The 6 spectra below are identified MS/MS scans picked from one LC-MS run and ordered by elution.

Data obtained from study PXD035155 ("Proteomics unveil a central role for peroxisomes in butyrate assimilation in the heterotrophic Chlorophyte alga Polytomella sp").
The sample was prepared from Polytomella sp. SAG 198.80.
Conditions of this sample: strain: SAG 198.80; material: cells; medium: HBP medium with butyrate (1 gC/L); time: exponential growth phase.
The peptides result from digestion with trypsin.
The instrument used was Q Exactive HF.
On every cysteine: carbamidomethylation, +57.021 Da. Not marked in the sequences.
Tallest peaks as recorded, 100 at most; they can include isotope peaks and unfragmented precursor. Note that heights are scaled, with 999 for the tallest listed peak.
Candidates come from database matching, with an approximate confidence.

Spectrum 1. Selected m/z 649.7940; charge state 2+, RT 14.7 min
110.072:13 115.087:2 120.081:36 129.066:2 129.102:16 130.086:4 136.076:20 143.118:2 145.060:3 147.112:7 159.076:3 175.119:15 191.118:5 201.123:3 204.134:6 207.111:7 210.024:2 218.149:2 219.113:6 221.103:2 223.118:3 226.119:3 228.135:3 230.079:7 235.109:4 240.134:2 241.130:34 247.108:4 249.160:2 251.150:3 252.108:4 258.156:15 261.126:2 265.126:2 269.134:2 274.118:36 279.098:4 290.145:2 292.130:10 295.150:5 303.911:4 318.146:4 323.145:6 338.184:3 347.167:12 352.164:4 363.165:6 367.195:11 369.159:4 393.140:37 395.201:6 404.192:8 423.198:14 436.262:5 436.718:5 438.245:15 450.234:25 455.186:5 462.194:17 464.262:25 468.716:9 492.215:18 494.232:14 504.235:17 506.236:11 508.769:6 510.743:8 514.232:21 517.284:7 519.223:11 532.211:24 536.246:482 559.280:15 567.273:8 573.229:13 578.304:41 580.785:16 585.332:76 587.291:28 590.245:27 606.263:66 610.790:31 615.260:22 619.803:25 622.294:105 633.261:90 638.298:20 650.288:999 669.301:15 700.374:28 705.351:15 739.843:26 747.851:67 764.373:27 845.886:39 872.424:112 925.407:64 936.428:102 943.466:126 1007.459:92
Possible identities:
1. GSFAGDLHM(ox)YGK (99%)
Modifications: oxidation on M9
Neutral mass: 1297.573 Da
Fragment annotation: y1 at 147.112, y2 at 204.134, y3 at 367.195, y4 at 514.232, y6 at 764.373, y8 at 936.428, y8++ at 468.716, y9 at 1007.459, y9++ at 504.235, b2 at 145.060, b3 at 292.130, b4 at 363.165, y1-H2O at 129.102, y1-NH3 at 130.086, y4-CH4SO at 450.234, y5-CH4SO at 587.291, y6-CH4SO at 700.374, y8-CH4SO at 872.424, y8-CH4SO++ at 436.718, y9-CH4SO at 943.466, b3-H2O at 274.118, H immonium at 110.072, F immonium at 120.081, Y immonium at 136.076

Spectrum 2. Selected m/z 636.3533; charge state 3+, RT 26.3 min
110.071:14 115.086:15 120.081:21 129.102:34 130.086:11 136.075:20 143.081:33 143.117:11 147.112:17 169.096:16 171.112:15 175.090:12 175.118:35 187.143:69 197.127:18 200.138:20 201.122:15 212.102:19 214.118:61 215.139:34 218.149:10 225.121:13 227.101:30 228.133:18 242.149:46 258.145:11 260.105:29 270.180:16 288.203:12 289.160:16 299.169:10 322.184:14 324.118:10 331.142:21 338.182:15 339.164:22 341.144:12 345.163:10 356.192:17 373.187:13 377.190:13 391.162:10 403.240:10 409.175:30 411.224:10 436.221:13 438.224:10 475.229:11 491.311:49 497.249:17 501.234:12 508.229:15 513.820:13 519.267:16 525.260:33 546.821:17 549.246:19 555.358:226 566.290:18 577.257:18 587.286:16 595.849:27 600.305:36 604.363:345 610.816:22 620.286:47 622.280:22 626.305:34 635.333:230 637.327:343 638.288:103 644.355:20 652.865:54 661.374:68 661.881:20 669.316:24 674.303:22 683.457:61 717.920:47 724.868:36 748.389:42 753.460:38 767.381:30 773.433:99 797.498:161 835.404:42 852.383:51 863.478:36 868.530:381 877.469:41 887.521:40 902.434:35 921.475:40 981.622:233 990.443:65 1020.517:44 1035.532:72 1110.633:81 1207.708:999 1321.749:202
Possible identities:
1. AAAMQLNPELANKPVLAR (99%)
Modifications: none
Neutral mass: 1906.038 Da
Fragment annotation: y1 at 175.118, y5 at 555.358, y6 at 683.457, y7 at 797.498, y8 at 868.530, y9 at 981.622, y9++ at 491.311, y11 at 1207.708, y11++ at 604.363, y12 at 1321.749, y12++ at 661.374, y13++ at 717.920, b2 at 143.081, b3 at 214.118, b4 at 345.163, y10-H2O++ at 546.821, y11-NH3++ at 595.849, y12-NH3++ at 652.865, y14-NH3++ at 773.433, a2 at 115.086, int(PV) at 197.127, int(LN-CO) at 200.138, int(NP) at 212.102, int(PE) at 227.101, int(LN) at 228.133, int(QL) at 242.149, int(MQ) at 260.105, int(LAN) at 299.169, int(AMQ) at 331.142, int(NPE) at 341.144, int(QLN) at 356.192, int(MQL) at 373.187, int(PELA) at 411.224, y12++ isotope at 661.881

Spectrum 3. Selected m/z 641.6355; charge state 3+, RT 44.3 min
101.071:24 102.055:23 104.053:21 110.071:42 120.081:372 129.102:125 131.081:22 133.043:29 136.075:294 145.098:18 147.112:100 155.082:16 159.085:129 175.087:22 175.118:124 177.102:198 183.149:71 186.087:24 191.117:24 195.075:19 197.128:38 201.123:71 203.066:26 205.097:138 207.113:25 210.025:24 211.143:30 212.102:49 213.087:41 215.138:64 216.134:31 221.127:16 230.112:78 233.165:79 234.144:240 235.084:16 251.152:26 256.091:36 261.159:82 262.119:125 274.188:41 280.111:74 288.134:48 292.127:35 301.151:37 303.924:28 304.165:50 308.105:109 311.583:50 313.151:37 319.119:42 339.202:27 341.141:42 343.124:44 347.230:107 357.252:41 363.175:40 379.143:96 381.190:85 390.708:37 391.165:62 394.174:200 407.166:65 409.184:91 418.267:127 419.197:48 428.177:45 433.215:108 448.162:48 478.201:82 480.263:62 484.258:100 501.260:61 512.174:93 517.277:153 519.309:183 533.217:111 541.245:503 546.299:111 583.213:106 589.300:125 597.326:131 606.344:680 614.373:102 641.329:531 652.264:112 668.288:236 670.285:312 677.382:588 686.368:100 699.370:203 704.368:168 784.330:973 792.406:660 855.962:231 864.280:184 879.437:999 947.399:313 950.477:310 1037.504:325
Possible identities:
1. GFGFVCFASASDASTAISK (99%)
Modifications: only the fixed ones
Neutral mass: 1921.885 Da
Fragment annotation: y1 at 147.112, y2 at 234.144, y3 at 347.230, y4 at 418.267, y5 at 519.309, y6 at 606.344, y7 at 677.382, y8 at 792.406, y9 at 879.437, y10 at 950.477, y11 at 1037.504, b2 at 205.097, b3 at 262.119, b4 at 409.184, b6 at 668.288, y1-H2O at 129.102, y2-H2O at 216.134, y4-NH3++ at 201.123, y5-H2O++ at 251.152, a2 at 177.102, a4 at 381.190, int(SD) at 203.066, int(ASA-H2O) at 212.102, int(ASA) at 230.112, int(CF-CO) at 280.111, int(GFV) at 304.165, int(CF) at 308.105, int(CFA) at 379.143, F immonium at 120.081, C(cam) immonium at 133.043

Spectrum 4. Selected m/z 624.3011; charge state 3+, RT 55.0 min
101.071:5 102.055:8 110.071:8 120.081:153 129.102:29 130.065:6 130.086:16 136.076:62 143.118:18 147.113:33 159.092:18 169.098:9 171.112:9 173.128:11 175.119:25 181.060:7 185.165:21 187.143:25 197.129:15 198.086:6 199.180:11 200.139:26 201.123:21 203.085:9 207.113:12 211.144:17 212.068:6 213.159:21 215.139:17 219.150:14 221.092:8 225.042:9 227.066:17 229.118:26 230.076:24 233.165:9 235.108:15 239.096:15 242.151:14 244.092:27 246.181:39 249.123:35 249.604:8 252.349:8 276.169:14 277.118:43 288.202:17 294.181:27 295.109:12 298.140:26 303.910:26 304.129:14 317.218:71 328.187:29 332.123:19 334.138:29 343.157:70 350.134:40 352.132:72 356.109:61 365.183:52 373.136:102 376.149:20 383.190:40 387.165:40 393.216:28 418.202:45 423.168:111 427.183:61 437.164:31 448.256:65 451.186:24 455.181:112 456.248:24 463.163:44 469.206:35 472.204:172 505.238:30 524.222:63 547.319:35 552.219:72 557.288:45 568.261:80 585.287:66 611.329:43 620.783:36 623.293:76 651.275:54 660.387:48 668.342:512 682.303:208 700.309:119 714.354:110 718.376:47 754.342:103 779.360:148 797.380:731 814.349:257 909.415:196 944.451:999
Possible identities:
1. QDEVLDNIFEGYMAVK (99%)
Modifications: none
Neutral mass: 1869.881 Da
Fragment annotation: y1 at 147.113, y2 at 246.181, y3 at 317.218, y4 at 448.256, y5 at 611.329, y6 at 668.342, y7 at 797.380, y8 at 944.451, b2 at 244.092, b3 at 373.136, b4 at 472.204, b5 at 585.287, b6 at 700.309, b7 at 814.349, y1-H2O at 129.102, y1-NH3 at 130.086, b2-NH3 at 227.066, b3-NH3 at 356.109, b4-NH3 at 455.181, b5-NH3 at 568.261, b6-H2O at 682.303, a1 at 101.071, a5 at 557.288, int(AV-CO) at 143.118, int(AV) at 171.112, int(VL-CO) at 185.165, int(EV-CO) at 201.123, int(MA) at 203.085, int(VL) at 213.159, int(GY) at 221.092, int(EV) at 229.118, int(DN) at 230.076, int(FE-CO) at 249.123, int(FE) at 277.118, int(YM) at 295.109, int(VLD) at 328.187, int(EGY-H2O) at 332.123, int(FEG) at 334.138, int(EGY) at 350.134, int(GYM) at 352.132, int(GYMA) at 423.168, int(LDNI) at 456.248, E immonium at 102.055, F immonium at 120.081, Y immonium at 136.076

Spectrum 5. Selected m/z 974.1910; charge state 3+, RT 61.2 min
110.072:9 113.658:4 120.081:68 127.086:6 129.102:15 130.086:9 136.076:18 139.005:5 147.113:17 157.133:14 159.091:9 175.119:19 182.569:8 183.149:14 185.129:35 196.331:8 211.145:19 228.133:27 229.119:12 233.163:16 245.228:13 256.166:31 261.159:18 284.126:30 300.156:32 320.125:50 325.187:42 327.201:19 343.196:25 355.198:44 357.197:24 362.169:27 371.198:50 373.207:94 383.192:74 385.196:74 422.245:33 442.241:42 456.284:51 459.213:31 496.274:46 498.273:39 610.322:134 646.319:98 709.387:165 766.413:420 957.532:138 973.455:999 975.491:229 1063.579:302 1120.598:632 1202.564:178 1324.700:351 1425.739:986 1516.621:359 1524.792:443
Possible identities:
1. LAAEVGFPEGVINVVTGFGPTVGGPLASHK (90%)
Modifications: none
Neutral mass: 2919.551 Da
Fragment annotation: y1 at 147.113, y3 at 371.198, y4 at 442.241, y7 at 709.387, y7++ at 355.198, y8 at 766.413, y11 at 1063.579, y12 at 1120.598, y14 at 1324.700, y15 at 1425.739, y16 at 1524.792, b2 at 185.129, b3 at 256.166, y1-H2O at 129.102, y1-NH3 at 130.086, a2 at 157.133, int(IN) at 228.133, int(GGPL) at 325.187, int(VIN) at 327.201, int(PEGV) at 383.192, int(PEGVI) at 496.274, H immonium at 110.072, F immonium at 120.081

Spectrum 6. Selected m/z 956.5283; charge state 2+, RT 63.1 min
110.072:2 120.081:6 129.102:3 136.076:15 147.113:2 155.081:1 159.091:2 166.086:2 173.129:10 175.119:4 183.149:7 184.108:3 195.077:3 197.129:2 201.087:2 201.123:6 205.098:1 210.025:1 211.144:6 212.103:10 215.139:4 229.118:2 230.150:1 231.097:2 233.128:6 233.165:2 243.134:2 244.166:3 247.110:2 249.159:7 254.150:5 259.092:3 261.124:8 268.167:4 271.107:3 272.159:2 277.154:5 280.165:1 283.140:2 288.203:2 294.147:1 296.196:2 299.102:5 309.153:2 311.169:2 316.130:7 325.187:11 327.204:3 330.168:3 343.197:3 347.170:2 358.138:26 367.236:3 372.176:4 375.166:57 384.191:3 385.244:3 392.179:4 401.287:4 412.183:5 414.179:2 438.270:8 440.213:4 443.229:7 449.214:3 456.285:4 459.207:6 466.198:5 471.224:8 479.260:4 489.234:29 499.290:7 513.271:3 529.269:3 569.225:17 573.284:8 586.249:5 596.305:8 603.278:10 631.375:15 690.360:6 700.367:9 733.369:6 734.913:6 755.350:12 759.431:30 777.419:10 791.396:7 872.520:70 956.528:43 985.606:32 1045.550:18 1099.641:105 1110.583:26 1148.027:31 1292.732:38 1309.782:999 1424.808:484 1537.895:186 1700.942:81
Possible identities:
1. NPYIDPINILQTEILR (99%)
Modifications: none
Neutral mass: 1911.042 Da
Fragment annotation: y1 at 175.119, y2 at 288.203, y3 at 401.287, y5 at 631.375, y6 at 759.431, y7 at 872.520, y8 at 985.606, y9 at 1099.641, y11 at 1309.782, y12 at 1424.808, y13 at 1537.895, y14 at 1700.942, b2 at 212.103, b3 at 375.166, b5 at 603.278, b2-NH3 at 195.077, b3-NH3 at 358.138, b4-NH3 at 471.224, b5-NH3 at 586.249, a2 at 184.108, a3 at 347.170, precursor++ at 956.528, int(PI-CO) at 183.149, int(ID-CO) at 201.123, int(PI) at 211.144, int(EI-CO) at 215.139, int(ID) at 229.118, int(TE) at 231.097, int(PY-CO) at 233.128, int(EI) at 243.134, int(YI-CO) at 249.159, int(PY) at 261.124, int(YI) at 277.154, int(PIN) at 325.187, int(LQT) at 343.197, int(YID) at 392.179, int(PINI) at 438.270, int(DPIN) at 440.213, int(ILQT) at 456.285, int(PYID) at 489.234, Y immonium at 136.076